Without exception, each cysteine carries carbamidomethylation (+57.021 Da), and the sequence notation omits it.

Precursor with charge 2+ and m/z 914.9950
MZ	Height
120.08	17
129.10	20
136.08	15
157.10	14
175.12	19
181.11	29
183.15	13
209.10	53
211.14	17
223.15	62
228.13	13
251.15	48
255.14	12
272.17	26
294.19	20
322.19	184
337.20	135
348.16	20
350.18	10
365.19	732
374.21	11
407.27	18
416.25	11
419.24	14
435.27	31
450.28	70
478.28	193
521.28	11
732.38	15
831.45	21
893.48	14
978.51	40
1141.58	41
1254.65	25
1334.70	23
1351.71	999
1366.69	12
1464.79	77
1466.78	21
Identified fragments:
- 175.12: y1+ +R
- 272.17: y2+ +P
- 419.24: y3+ +F
- 732.38: y6+ +NAQ
- 831.45: y7+ +V
- 978.51: y8+ +F
- 1141.58: y9+ +Y
- 1254.65: y10+ +L
- 1351.71: y11+ +P
- 1464.79: y12+ +I
- 157.10: b1+ +[Carbamyl]-I
- 228.13: b2+ +A
- 365.19: b3+ +H
- 478.28: b4+ +I
- 255.14: y2-NH3+
- 1334.70: y11-NH3+
- 129.10: a1+
- 337.20: a3+
- 450.28: a4+
- 181.11: internal AH-CO
- 183.15: internal IP-CO
- 209.10: internal AH
- 211.14: internal IP
- 223.15: internal HI-CO
- 251.15: internal HI
- 322.19: internal AHI
- 374.21: internal PLY
- 521.28: internal PLYF
- 120.08: imm F
- 136.08: imm Y
Ranked matches:
1. [Carbamyl]-IAHIPLYFVNAQFPR (confidence 0.99)
Modifications: carbamylation on the N-terminus
Molecular formula: C88H129N23O20
Error: -1.6 ppm
Intensity explained: 95%
Species: Homo sapiens
Precursor neutral mass: 1827.975 Da
Residues whose order the peaks leave open: N10-Q12

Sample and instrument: The sample material stems from Homo sapiens. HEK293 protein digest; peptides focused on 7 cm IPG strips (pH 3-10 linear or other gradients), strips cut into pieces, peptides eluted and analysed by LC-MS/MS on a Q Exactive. Conditions of this sample: run type: fraction series; strain: HEK293; material: cells; dose: 1 mg peptide; fraction: 06. Protease: trypsin. Fragmentation type: HCD.